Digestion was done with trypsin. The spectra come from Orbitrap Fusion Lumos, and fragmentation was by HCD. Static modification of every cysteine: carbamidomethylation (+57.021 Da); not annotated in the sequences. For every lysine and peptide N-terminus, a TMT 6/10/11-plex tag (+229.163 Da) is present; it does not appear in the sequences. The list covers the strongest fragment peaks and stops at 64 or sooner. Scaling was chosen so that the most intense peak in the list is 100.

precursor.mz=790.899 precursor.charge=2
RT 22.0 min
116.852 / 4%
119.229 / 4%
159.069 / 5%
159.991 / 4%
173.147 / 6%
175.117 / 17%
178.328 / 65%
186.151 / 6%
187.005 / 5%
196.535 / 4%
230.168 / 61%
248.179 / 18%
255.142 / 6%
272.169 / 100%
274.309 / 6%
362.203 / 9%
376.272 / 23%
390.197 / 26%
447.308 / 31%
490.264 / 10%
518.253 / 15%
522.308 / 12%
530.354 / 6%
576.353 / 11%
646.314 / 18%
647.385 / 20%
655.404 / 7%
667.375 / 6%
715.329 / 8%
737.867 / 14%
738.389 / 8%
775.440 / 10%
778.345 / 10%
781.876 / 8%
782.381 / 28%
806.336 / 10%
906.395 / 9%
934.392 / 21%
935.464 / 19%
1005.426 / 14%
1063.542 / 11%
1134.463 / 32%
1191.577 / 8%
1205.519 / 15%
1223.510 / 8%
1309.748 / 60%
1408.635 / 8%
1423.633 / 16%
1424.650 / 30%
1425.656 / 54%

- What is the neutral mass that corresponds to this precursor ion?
  1579.783 Da, obtained as 2 × (m/z − 1.00728).

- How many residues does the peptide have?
  The peptide has 9 residues.

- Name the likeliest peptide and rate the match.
    CQQCQAEAK	99%

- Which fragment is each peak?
  230.17 = cleaved tag, 362.20 = a1, 376.27 = y1, 390.20 = b1, 447.31 = y2, 490.26 = a2, 518.25 = b2, 576.35 = y3, 646.31 = b3, 647.39 = y4, 775.44 = y5, 778.35 = a4, 781.88 = prec-18^2, 782.38 = prec-17^2, 806.34 = b4, 934.39 = b5, 935.46 = y6, 1005.43 = b6, 1063.54 = y7, 1134.46 = b7, 1191.58 = y8, 1205.52 = b8